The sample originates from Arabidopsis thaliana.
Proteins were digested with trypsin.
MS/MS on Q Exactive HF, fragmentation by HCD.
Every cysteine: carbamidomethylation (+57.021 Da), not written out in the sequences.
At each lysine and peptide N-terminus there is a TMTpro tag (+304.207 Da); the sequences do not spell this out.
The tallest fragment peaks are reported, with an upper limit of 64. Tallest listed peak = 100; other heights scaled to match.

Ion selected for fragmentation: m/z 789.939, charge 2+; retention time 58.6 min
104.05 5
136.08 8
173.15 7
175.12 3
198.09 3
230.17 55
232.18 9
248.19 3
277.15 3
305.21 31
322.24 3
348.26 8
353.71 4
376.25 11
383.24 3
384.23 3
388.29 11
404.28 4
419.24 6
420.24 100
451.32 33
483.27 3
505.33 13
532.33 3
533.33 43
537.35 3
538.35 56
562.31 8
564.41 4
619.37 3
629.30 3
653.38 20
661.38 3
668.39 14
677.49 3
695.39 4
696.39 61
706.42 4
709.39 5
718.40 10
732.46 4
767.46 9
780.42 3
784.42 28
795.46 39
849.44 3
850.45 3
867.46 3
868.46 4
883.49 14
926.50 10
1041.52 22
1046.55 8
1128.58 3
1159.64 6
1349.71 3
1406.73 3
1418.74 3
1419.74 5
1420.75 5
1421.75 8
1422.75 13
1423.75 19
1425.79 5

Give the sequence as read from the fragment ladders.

Precursor neutral mass is 1577.863 Da (m/z 789.939, charge state 2+).

Start at 19.018 (water plus a proton) and follow the y series from the C-terminus:
y1 451.32: +432.30 = K(+304.21)
y2 538.35: +87.03 = S
y3 653.38: +115.03 = D
y4 784.42: +131.04 = M
y5 883.49: +99.07 = V
y6 1046.55: +163.06 = Y
y7 1159.64: +113.09 = L/I
Between the last y ion and the whole peptide (MH+): 419.23 = D with the terminal +304.21

Here is the b series, read from the N-terminus and starting from a proton (1.007):
b1 420.24: +419.23 = D with the terminal +304.21
b2 533.33: +113.09 = L/I
b3 696.39: +163.06 = Y
b4 795.46: +99.07 = V
b5 926.50: +131.04 = M
b6 1041.52: +115.02 = D
(MH+ - H2O) less the final b ion: 519.34 = a mass that would fit K(+304.21) + S

The matching sequence is DIYVMDSK, which has a calculated mass of 1577.862 Da. The masses do not tell L from I, so that choice is not read from the ladders.

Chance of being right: 0.99
Peak identities: 104.05 (imm(M)), 136.08 (imm(Y)), 277.15 (int(IY)), 305.21 (tag ion), 420.24 (b1), 451.32 (y1), 505.33 (a2), 533.33 (b2), 538.35 (y2), 653.38 (y3), 668.39 (a3), 696.39 (b3), 767.46 (a4), 784.42 (y4), 795.46 (b4), 883.49 (y5), 926.50 (b5), 1041.52 (b6), 1046.55 (y6), 1159.64 (y7)